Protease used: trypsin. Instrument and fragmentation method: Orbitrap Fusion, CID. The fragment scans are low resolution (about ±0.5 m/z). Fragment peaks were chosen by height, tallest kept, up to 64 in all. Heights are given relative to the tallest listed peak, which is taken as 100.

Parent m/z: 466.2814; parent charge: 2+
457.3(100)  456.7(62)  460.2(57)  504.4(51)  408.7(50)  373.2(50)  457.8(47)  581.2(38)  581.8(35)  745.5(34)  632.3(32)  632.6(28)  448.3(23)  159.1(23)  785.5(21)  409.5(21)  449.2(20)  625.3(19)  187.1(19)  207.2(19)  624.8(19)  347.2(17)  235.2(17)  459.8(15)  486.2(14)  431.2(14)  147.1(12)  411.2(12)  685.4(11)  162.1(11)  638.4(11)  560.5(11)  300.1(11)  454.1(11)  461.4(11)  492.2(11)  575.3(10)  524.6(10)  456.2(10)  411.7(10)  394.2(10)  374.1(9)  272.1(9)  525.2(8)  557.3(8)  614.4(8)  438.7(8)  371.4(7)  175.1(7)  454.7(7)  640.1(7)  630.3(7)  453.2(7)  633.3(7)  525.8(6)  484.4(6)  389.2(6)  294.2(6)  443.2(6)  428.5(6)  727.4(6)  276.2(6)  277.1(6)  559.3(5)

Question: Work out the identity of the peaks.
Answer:
m/z 147.1: y1 +K
m/z 294.2: y2 +F
m/z 504.4: y4 +PL
m/z 632.6: y5 +K
m/z 745.5: y6 +I
m/z 373.2: y6++
m/z 408.7: y7++ +A
m/z 187.1: b2 +DA
m/z 300.1: b3 +I
m/z 525.2: b5 +KP
m/z 638.4: b6 +L
m/z 785.5: b7 +F
m/z 276.2: y2-H2O
m/z 389.2: y3-H2O
m/z 614.4: y5-H2O
m/z 411.2: b4-NH3
m/z 159.1: a2
m/z 272.1: a3
m/z 457.3: prec-H2O++

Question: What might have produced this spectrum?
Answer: DAIKPLFK, probability 0.99

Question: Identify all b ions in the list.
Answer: b2, b3, b5, b6 and b7.

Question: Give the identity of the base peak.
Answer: The signal at m/z 457.3 corresponds to prec-H2O++, namely the whole peptide after loss of water.